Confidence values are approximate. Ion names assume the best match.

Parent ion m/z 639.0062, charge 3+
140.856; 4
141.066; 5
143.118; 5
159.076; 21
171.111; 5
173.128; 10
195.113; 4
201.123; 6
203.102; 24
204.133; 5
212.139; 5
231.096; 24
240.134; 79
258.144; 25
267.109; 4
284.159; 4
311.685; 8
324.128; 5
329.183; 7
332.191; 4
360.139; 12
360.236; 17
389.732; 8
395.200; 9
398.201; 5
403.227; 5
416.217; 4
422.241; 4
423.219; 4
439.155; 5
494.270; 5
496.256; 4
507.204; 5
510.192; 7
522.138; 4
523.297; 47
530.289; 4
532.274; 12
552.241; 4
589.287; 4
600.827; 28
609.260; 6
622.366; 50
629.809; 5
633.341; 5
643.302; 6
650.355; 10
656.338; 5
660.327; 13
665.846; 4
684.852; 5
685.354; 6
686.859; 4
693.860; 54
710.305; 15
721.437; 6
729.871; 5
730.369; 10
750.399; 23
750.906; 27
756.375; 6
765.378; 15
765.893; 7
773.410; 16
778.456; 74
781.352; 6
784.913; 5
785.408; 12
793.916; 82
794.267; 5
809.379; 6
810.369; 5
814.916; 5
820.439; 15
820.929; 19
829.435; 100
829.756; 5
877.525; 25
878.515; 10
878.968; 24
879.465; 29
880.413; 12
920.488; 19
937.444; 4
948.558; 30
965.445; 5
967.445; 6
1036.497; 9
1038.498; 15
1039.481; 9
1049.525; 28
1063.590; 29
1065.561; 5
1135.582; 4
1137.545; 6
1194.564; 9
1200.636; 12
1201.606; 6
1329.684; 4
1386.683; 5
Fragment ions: 360.236 [y3 +GRK] | 523.297 [y4 +Y] | 622.366 [y5 +V] | 311.685 [y5²⁺] | 721.437 [y6 +V] | 778.456 [y7 +G] | 389.732 [y7²⁺] | 877.525 [y8 +V] | 948.558 [y9 +A] | 1063.590 [y10 +D] | 1200.636 [y11 +H] | 600.827 [y11²⁺] | 1329.684 [y12 +E] | 693.860 [y13²⁺ +G] | 750.399 [y14²⁺ +L] | 793.916 [y15²⁺ +S] | 829.435 [y16²⁺ +A] | 878.968 [y17²⁺ +V] | 159.076 [b2 +GT] | 258.144 [b3 +V] | 329.183 [b4 +A] | 416.217 [b5 +S] | 967.445 [b10] | 1137.545 [b12 +AV] | 1194.564 [b13 +G] | 656.338 [y12-H2O²⁺] | 684.852 [y13-H2O²⁺] | 685.354 [y13-NH3²⁺] | 784.913 [y15-H2O²⁺] | 785.408 [y15-NH3²⁺] | 820.439 [y16-H2O²⁺] | 820.929 [y16-NH3²⁺] | 920.488 [y18-H2O²⁺] | 141.066 [b2-H2O] | 240.134 [b3-H2O] | 398.201 [b5-H2O] | 143.118 [internal VA-CO] | 171.111 [internal VA] | 173.128 [internal TV-CO] | 201.123 [internal TV] | 267.109 [internal EH] | 324.128 [internal GEH] | 439.155 [internal GEHD] | 750.906 [y14²⁺+i] | 879.465 [y17²⁺+i]
Proposed peptides:
  GTVASLGEHDAVGVVYGRK - 0.99
Calculated monoisotopic mass: 1913.9959 Da | Cleavages seen: 15 of 18 | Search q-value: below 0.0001 | Measured neutral mass: 1913.997 Da | Order not shown by the fragments: G1-T2, G17-K19

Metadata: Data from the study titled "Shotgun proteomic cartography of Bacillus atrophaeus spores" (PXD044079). The sample analysed here came from Bacillus atrophaeus ATCC 9372. The sample: strain: ATCC 9372; material: spores; extract: SDS-PAGE single band, trypsin digest. The proteins underwent trypsin digestion. The peptides were measured on Q Exactive HF.